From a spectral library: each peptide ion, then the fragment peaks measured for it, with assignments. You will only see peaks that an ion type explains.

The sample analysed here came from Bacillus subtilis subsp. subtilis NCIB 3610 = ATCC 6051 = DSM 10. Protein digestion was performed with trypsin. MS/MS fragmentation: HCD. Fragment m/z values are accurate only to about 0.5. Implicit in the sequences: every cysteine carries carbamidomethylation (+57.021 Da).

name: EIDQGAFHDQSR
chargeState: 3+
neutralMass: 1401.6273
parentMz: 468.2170
mzs: [215.17, 244.10, 262.17, 321.64, 340.16, 390.14, 395.34, 430.90, 459.41, 505.20, 506.10, 580.98, 642.19, 789.31, 790.29, 917.34, 918.42]
intensities: [51, 22, 9, 48, 16, 30, 50, 16, 100, 43, 15, 53, 45, 23, 8, 19, 9]
annotation: ["a_2", "y_2-H2O", "y_2", "y_5^2", "b_3-H2O", "y_3", "y_6^2", "y_7^2", "y_8^2", "y_4", "y_4 isotope", "y_10^2", "y_5", "y_6", "y_6 isotope", "y_8", "y_8 isotope"]
Confidence: 99%

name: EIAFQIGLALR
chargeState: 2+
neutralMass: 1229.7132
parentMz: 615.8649
mzs: [215.12, 225.13, 243.12, 288.20, 296.12, 314.18, 359.15, 360.15, 443.19, 472.33, 529.26, 530.22, 571.15, 642.33, 643.41, 753.40, 770.42, 771.52, 917.53, 918.54, 988.48, 989.51]
intensities: [86, 11, 32, 11, 20, 26, 19, 6, 12, 16, 100, 15, 6, 60, 21, 12, 57, 20, 44, 17, 61, 32]
annotation: ["a_2", "b_2-H2O", "b_2", "y_2", "b_3-H2O", "b_3", "y_3", "y_3 isotope", "b_4-H2O", "y_4", "y_5", "y_5 isotope", "b_5-H2O", "y_6", "y_6 isotope", "y_7-NH3", "y_7", "y_7 isotope", "y_8", "y_8 isotope", "y_9", "y_9 isotope"]
Confidence: 99%